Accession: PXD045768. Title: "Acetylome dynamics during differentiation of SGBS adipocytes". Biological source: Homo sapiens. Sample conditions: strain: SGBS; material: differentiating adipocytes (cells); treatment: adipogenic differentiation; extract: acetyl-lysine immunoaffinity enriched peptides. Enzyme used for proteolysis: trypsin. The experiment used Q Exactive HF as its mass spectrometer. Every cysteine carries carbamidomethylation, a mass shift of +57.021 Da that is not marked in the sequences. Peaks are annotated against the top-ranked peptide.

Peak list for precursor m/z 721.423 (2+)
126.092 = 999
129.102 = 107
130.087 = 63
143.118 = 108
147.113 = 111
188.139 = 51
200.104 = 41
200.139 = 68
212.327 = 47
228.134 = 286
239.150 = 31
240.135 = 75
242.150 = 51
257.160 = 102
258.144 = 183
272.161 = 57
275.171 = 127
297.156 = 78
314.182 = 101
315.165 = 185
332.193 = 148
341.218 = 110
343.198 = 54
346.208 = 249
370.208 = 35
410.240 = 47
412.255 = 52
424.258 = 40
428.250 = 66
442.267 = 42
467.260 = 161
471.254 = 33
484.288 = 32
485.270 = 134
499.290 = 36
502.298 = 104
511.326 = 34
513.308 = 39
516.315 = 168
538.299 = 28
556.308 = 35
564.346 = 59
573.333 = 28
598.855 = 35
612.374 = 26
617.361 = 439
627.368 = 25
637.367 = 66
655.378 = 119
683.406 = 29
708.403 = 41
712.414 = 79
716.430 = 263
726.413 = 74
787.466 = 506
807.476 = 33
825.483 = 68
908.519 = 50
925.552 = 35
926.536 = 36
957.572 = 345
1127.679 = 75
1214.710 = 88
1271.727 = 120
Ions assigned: y1 +K 147.113 | y12 1214.710 | y13 +G 1271.727 | b3 +VAG 228.134 | b4 +I 341.218 | b5 +T 442.267 | b6 +A 513.308 | y1-H2O 129.102 | y1-NH3 130.087 | y6-NH3 655.378 | y12-H2O++ 598.855 | y13-H2O++ 627.368 | b5-H2O 424.258 | a2 143.118 | a3 200.139 | parent-H2O++ 712.414
Call: VAGITAISGKPGDKK
Reliability: moderate, 65%
Also possible: EKGALIEELLQAK (very low, 5%)